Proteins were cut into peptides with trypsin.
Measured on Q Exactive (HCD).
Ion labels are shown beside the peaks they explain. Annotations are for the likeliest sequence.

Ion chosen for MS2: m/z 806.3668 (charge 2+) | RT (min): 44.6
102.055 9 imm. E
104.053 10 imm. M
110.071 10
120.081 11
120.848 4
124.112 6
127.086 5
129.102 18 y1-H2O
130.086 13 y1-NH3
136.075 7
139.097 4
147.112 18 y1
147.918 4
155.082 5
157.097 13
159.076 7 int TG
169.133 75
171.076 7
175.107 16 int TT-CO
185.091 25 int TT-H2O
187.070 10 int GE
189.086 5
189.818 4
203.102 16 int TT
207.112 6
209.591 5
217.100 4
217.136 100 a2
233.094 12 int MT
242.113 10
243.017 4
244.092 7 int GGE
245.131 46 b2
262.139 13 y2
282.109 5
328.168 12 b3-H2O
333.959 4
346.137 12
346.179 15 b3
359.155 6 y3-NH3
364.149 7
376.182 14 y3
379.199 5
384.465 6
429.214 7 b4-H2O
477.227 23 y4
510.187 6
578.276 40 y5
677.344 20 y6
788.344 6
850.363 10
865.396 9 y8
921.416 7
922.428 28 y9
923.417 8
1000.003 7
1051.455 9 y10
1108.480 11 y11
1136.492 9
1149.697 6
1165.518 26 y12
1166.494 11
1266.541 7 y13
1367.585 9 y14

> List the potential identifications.
IMTTGGEGGMVTTNDK
Probability: 99%

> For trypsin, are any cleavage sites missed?
No missed sites.